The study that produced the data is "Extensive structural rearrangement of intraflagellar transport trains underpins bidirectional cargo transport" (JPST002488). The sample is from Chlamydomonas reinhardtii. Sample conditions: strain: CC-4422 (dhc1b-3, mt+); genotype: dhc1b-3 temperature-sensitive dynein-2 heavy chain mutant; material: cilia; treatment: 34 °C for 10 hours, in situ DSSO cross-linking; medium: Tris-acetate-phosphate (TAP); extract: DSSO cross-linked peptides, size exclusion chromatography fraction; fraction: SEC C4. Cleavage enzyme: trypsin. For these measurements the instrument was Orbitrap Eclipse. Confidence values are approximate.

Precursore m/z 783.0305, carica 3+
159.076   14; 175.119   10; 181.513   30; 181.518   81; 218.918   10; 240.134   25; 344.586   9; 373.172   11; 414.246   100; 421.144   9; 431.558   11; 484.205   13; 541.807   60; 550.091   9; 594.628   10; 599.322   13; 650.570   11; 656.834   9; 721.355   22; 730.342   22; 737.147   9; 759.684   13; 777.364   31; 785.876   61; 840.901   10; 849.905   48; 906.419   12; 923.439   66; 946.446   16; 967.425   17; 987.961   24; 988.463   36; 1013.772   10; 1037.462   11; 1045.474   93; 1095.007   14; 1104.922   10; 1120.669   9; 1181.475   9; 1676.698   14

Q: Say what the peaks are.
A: 159.08 b2, 175.12 y1, 240.13 b3-H2O, 373.17 b4, 414.25 y4, 484.21 b5-H2O, 541.81 y10 2+, 599.32 y11 2+, 656.83 y12 2+, 721.36 y13 2+, 730.34 y19 3+, 785.88 y14 2+, 840.90 y15-H2O 2+, 849.91 y15 2+, 923.44 y16 2+, 967.43 b17 2+, 987.96 y17 2+, 988.46 y17 2+ isotope, 1045.47 y18 2+, 1095.01 y19 2+

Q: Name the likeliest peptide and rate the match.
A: ASVDEFQEEDDTPAKRDPAAR - secure